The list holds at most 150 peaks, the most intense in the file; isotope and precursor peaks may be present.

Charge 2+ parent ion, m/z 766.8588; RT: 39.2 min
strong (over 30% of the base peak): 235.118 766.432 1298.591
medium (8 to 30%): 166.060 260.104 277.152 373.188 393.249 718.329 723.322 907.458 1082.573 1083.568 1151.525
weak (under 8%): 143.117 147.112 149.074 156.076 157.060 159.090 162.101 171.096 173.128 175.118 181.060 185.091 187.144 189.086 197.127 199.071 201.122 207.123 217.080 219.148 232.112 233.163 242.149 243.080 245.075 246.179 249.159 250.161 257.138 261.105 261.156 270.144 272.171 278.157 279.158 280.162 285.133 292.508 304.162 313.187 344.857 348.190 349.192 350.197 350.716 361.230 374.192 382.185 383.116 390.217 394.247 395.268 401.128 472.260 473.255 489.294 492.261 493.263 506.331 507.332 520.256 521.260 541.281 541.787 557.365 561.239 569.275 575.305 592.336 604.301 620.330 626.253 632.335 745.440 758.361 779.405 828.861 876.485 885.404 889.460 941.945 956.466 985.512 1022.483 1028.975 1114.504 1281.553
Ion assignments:
m/z 175.12: y1+
m/z 304.16: y2+
m/z 632.34: y5+
m/z 779.41: y6+
m/z 907.46: y7+
m/z 1022.48: y8+
m/z 1151.53: y9+
m/z 1298.59: y10+
m/z 718.33: y11++
m/z 235.12: b2+
m/z 382.19: b3+
m/z 626.25: b5+
m/z 207.12: a2+
m/z 217.08: internal ED-CO
m/z 242.15: internal QL
m/z 245.08: internal ED
m/z 257.14: internal HF-CO
m/z 285.13: internal HF
Proposed sequence: PHFEDQFSQLER
Match confidence: firm, 99%
PTMs: none; Calculated mass: 1531.7056 Da; Matched intensity: 32%; Backbone bonds with an ion: 9 of 11; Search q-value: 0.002; Residues the ladder does not order: S8-L10

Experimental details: Species: Arabidopsis thaliana. Proteins were cut into peptides with trypsin.